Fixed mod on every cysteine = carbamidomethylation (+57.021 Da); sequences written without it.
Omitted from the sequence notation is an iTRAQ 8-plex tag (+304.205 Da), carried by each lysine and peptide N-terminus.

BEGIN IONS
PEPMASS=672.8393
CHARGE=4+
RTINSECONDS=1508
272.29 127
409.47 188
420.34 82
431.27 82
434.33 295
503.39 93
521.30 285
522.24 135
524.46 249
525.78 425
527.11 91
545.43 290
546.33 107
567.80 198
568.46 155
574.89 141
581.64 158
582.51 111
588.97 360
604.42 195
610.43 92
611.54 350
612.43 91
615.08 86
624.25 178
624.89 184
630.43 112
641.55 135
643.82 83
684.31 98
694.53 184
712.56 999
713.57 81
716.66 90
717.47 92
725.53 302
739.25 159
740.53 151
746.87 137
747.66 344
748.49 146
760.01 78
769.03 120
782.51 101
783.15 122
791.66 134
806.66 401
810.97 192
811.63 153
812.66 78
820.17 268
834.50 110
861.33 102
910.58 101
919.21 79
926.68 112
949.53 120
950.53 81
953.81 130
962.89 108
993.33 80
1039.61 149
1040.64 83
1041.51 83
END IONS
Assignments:
  272.29 y2 +PR
  611.54 y8 2+
  712.56 y10 2+ +TT
  791.66 y12 2+ +SA
  820.17 y13 2+ +G
  434.33 b1 +E
  521.30 b2 +S
  834.50 b5 +PES
  949.53 b6 +D
  525.78 b7 2+ +T
  993.33 b17 2+
  919.21 y15-H2O 2+
  503.39 b2-H2O
  725.53 b12-H2O 2+
  747.66 b4 or y11 2+
  950.53 b6 13C
First choice: ESPESDTGSATTSSDDIKPR (99%)
PTMs: only the fixed ones; Chemical formula: C96[13C]14H182N30[15N]2O45; Error: -2.5 ppm; Cleavages seen: 10 of 19; Observed mass: 2687.328 Da; Order not fixed by the main ion series: P3-S5, S9-A10, S13-I17, P19-R20

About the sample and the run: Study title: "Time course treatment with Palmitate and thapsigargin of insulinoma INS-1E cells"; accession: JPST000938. Source organism: Rattus rattus. Sample details: material: INS-1E insulinoma cells; strain: INS-1E. Digest: trypsin. The instrument in this experiment was LTQ Orbitrap Velos; ions were fragmented by CID. Fragment masses are of low resolution, good to about 0.5 m/z.